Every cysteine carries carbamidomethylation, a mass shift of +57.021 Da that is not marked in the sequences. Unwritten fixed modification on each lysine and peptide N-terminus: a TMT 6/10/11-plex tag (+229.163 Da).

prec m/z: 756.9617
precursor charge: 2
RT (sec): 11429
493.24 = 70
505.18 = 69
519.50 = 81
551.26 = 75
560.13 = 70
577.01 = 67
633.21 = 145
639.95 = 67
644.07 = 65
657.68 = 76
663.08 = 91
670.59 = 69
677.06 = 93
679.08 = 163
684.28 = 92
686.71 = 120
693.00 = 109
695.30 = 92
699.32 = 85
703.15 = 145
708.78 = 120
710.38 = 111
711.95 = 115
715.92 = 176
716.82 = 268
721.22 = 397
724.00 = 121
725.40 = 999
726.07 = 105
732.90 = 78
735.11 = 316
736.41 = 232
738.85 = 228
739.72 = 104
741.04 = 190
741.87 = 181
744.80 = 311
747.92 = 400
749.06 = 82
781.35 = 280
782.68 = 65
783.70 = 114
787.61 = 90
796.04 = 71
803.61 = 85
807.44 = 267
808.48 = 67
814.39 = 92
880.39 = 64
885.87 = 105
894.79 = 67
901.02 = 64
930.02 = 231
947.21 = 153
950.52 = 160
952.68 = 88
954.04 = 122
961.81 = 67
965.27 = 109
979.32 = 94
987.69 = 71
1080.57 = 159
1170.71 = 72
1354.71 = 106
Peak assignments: 633.21 -> y4, 710.38 -> b4, 747.92 -> parent-18^2, 781.35 -> b5, 803.61 -> y6, 880.39 -> b6, 950.52 -> y7, 1080.57 -> b8, 1170.71 -> y9
Best hit: LGYFAVVTGK
Probability: 99%
Mods: only the fixed ones; Chemical formula: C67[13C]8H119N13[15N]2O17; Monoisotopic mass: 1511.9117 Da; Precursor error: -1.9 ppm; Bond coverage: 6 of 9; Protein: Dynamin-like GTPase OPA1, mitochondrial (Opa1, Q2TA68); Species: Rattus norvegicus; Measured neutral mass: 1511.909 Da

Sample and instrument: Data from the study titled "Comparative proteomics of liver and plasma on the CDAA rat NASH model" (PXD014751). The origin of the sample is Rattus norvegicus. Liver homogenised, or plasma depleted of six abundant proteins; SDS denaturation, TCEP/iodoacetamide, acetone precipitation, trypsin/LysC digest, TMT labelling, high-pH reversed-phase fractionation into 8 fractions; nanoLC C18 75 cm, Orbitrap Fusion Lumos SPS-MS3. Digestion was done with trypsin. Precursors were fragmented using CID; instrument: Orbitrap Fusion Lumos. Expect fragment mass errors of up to 0.5 m/z.